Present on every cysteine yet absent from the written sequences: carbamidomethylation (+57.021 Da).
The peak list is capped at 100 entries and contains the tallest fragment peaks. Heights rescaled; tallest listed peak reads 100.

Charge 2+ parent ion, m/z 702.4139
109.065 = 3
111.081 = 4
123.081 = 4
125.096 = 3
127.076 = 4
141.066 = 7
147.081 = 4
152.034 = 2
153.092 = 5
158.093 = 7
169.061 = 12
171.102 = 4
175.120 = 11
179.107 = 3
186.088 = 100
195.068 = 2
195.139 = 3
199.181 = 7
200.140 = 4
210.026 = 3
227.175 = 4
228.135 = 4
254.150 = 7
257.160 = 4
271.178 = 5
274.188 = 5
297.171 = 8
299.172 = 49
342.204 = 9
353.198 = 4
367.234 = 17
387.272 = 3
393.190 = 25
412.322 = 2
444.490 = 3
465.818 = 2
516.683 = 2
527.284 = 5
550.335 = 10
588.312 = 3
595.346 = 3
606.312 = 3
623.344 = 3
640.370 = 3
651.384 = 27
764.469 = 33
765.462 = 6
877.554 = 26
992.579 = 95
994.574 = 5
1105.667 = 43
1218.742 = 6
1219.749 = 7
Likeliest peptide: ANLIDLLTYIVR - 99%
Modified residues: none; Elemental formula: C65H110N16O18; Precursor error: -3.7 ppm; Explained intensity: 77%; Bond coverage: 10 of 11; Protein match: Protein kinase domain-containing protein (FUG_LOCUS122066, A0A2H3HC68); Location: 439-450; Taxon: Gibberella zeae; Neutral mass: 1402.813 Da; Order not shown by the fragments: A1-N2
Peak labels: 186.09 -> b(2)+ | 992.58 -> y(8)+ | 299.17 -> b(3)+ | 1105.67 -> y(9)+ | 764.47 -> y(6)+ | 651.38 -> y(5)+ | 877.55 -> y(7)+ | 169.06 -> b(2)-NH3+ | 175.12 -> y(1)+ | 550.34 -> y(4)+ | 342.20 -> internal LID | 199.18 -> internal LI-CO | 158.09 -> a(2)+ | 1219.75 -> y(10)+ 13C | 1218.74 -> y(10)+ | 527.28 -> b(5)+ | 274.19 -> y(2)+ | 271.18 -> a(3)+ | 228.14 -> internal NL | 200.14 -> internal NL-CO | 227.18 -> internal LI | 257.16 -> y(2)-NH3+ | 623.34 -> b(6)-NH3+ | 640.37 -> b(6)+ | 387.27 -> y(3)+

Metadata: The biological source of the sample is Fusarium graminearum. The sample: extract: stress granule-enriched fraction. Enzyme: trypsin. What were the spectra measured on? Q Exactive.